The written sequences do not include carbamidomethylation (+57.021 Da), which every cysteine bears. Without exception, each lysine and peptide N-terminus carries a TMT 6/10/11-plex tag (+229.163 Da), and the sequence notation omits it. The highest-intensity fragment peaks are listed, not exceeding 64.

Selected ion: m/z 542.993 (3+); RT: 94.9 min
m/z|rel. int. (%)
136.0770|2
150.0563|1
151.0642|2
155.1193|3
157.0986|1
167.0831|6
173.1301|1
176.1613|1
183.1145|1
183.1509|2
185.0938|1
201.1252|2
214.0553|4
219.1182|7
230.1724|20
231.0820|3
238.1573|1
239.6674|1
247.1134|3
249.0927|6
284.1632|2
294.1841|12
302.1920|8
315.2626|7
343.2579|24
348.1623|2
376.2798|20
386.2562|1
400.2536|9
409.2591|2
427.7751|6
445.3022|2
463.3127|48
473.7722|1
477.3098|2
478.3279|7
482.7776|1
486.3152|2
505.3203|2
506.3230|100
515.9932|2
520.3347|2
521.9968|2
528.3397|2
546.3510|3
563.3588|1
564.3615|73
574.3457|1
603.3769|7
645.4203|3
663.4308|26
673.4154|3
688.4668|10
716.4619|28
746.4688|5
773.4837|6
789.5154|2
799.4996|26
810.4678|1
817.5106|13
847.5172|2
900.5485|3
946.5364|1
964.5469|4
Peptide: LYPLTM[+15.9949]VTSK 99%
Mods: oxidation on M6
Theoretical neutral mass: 1625.9468 Da
Matched intensity: 83%
Bonds covered: 9 of 9
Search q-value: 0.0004
Neutral mass: 1625.957 Da
Order not shown by the fragments: none
Peak labels: 136.0770 (immonium Y) | 173.1301 (VT-CO internal) | 183.1145 (VT-H2O internal) | 201.1252 (VT internal) | 219.1182 (M[+15.9949]V-CO internal) | 230.1724 (tag ion) | 231.0820 (TM[+15.9949]-H2O internal) | 247.1134 (M[+15.9949]V internal) | 249.0927 (TM[+15.9949] internal) | 315.2626 (a1) | 343.2579 (b1) | 348.1623 (TM[+15.9949]V internal) | 376.2798 (y1) | 445.3022 (y2-H2O) | 463.3127 (y2) | 478.3279 (a2) | 506.3230 (b2) | 546.3510 (y3-H2O) | 564.3615 (y3) | 603.3769 (b3) | 645.4203 (y4-H2O) | 663.4308 (y4) | 688.4668 (a4) | 716.4619 (b4) | 746.4688 (y5-CH4SO) | 789.5154 (a5) | 799.4996 (b5-H2O) | 810.4678 (y5) | 817.5106 (b5) | 847.5172 (y6-CH4SO) | 900.5485 (b6-CH4SO) | 946.5364 (b6-H2O) | 964.5469 (b6)

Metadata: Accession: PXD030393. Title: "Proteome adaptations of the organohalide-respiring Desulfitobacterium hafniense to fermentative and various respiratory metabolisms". The sample derives from Desulfitobacterium hafniense DCB-2. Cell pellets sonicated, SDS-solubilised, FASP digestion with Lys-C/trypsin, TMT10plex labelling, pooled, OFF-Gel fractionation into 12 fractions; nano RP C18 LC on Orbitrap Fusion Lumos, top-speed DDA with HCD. Experimental condition: strain: DCB-2; material: cells; extract: OFF-Gel peptide fraction; fraction: 12. For digestion, trypsin was used. Fragment spectra were generated by HCD and measured on Orbitrap Fusion Lumos.